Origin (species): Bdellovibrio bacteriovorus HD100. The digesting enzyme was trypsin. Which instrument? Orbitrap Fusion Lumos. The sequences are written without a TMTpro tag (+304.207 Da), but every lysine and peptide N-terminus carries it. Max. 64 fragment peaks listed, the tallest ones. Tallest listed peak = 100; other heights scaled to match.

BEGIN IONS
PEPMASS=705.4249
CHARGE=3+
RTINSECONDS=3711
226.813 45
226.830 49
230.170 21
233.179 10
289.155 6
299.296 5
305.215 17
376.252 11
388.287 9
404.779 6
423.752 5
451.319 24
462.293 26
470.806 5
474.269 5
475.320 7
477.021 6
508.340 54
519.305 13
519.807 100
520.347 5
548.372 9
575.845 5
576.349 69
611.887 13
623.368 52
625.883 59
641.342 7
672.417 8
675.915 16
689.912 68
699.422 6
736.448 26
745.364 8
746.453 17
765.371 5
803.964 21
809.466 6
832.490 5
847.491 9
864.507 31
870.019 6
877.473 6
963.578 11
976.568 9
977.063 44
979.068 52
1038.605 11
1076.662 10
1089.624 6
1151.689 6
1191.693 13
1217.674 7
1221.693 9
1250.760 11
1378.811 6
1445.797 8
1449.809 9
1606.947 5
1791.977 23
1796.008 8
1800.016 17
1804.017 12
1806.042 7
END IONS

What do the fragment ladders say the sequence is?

Precursor m/z = 705.4249, charge = 3+, neutral mass = 2113.253 Da.

y series, read from the C-terminus, beginning at water plus a proton (19.018):
y1 451.319: +432.301 = K(+304.21)
y2 508.340: +57.021 = G
y3 623.368: +115.028 = D
y4 736.448: +113.080 = L/I
y5 864.507: +128.059 = Q
y6 963.578: +99.071 = V
y7 1076.662: +113.084 = L/I
y8 1191.693: +115.031 = D
MH+ exceeds the last y ion by 922.57, corresponding to residues not identified by this step

The b ladder begins at 1.007 (a proton) and is read from the N-terminus:
b1 376.252: +375.245 = A with the terminal +304.21
b ion 1038.605: +662.353 = residues not identified by this step
b ion 1151.689: +113.084 = L/I
b ion 1250.760: +99.071 = V
b ion 1378.811: +128.051 = Q

The complement of y 1191.693 lies 547.32 from b 376.252: a gap that may be D + K(+304.21) (this step gives no order)

Reading, N- to C-terminus: A<gap 547.32>DLVQLDGK (unresolved stretches are given as masses). Leu and Ile weigh the same, so both are written L.

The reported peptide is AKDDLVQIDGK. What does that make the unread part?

K[+304.2071]D weighs 547.329, for the gap of 547.32.
The peptide's calculated mass is 2113.256 Da.

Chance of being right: 99%
Labelled peaks:
whole tag	305.215
b1	376.252
b2(2+)	404.779
y5-H2O(2+)	423.752
y1	451.319
b3(2+)	462.293
y2	508.340
b4(2+)	519.807
b5(2+)	576.349
y3	623.368
b6(2+)	625.883
b7(2+)	689.912
p-H2O(3+)	699.422
y4	736.448
b8(2+)	746.453
b9(2+)	803.964
y5-NH3	847.491
y5	864.507
y10(2+)	870.019
y6	963.578
b4	1038.605
y7	1076.662
b5	1151.689
y8	1191.693
b6	1250.760
b7	1378.811